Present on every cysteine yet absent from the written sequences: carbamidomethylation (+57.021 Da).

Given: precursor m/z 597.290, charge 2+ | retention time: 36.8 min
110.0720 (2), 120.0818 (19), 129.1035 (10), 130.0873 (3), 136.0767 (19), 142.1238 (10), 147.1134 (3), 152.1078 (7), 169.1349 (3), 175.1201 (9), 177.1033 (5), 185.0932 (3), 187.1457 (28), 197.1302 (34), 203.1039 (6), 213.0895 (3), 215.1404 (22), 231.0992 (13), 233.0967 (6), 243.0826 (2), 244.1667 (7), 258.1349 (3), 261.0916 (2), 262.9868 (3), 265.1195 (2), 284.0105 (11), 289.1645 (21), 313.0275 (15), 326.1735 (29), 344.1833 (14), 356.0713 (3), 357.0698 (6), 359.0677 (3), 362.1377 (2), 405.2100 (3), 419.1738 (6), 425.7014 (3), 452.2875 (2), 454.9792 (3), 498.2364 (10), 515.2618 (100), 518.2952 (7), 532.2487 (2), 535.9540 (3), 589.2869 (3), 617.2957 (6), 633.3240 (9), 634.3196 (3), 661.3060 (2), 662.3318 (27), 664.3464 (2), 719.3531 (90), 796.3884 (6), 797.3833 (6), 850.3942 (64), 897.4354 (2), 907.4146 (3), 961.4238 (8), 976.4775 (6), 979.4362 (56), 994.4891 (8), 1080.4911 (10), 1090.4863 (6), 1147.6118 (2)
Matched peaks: y1 +R = 175.1201, y2 +N = 289.1645, y4 +PE = 515.2618, y5 +F = 662.3318, y6 +G = 719.3531, y7 +M = 850.3942, y7^2 = 425.7014, y8 +E = 979.4362, y9 +T = 1080.4911, b2 +LT = 215.1404, b3 +E = 344.1833, b5 +MG = 532.2487, y4-17 = 498.2364, y8-18 = 961.4238, b2-18 = 197.1302, b3-18 = 326.1735, b6-18 = 661.3060, a2 = 187.1457, internal TE-28 = 203.1039, internal TE-18 = 213.0895, internal TE = 231.0992, internal EM-28 = 233.0967, internal EM-18 = 243.0826, internal EM = 261.0916, F immonium = 120.0818
Top candidate: LTEMGFPENR
Confidence in the match: firm, 99%
Theoretical neutral mass: 1192.5547 Da; Backbone bonds with an ion: 8 of 9; Protein match: Ubiquitin-associated domain-containing protein 1 (UBAC1, Q9BSL1); Species: Homo sapiens; Measured neutral mass: 1192.565 Da; Order not fixed by the main ion series: P7-E8

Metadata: The sample under study is from Homo sapiens. Fragmentation type: HCD.